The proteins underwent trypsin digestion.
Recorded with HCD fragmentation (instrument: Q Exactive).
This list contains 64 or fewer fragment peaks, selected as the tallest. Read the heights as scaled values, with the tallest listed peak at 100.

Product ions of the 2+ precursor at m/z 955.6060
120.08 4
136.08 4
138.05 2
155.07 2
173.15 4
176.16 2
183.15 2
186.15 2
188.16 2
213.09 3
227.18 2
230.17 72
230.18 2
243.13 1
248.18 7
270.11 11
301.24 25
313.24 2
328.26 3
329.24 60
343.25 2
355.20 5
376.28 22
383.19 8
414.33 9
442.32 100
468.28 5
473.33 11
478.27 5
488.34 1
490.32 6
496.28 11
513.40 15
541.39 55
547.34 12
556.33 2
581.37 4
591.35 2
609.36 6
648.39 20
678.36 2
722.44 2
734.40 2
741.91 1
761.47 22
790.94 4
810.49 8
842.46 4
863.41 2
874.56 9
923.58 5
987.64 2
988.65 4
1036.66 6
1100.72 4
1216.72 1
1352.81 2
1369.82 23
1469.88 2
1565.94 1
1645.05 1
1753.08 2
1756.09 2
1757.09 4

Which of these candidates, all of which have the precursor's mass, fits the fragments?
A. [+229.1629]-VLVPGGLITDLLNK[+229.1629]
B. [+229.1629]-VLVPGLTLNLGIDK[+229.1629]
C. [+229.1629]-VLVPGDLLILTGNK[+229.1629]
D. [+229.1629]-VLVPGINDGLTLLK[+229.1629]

C; [+229.1629]-VLVPGDLLILTGNK[+229.1629]. Matched b and y ions: 6 for A, 5 for B, 15 for C and 5 for D.

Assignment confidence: 99%
Identified fragments: 227.18 (LL internal); 230.17 (intact tag); 270.11 (PGD internal); 301.24 (a1); 329.24 (b1); 376.28 (y1); 383.19 (PGDL internal); 414.33 (a2); 442.32 (b2); 490.32 (y2); 496.28 (PGDLL internal); 513.40 (a3); 541.39 (b3); 547.34 (y3); 609.36 (PGDLLI internal); 648.39 (y4); 761.47 (y5); 810.49 (b6); 874.56 (y6); 923.58 (b7); 987.64 (y7); 1036.66 (b8); 1100.72 (y8); 1352.81 (y11-NH3); 1369.82 (y11)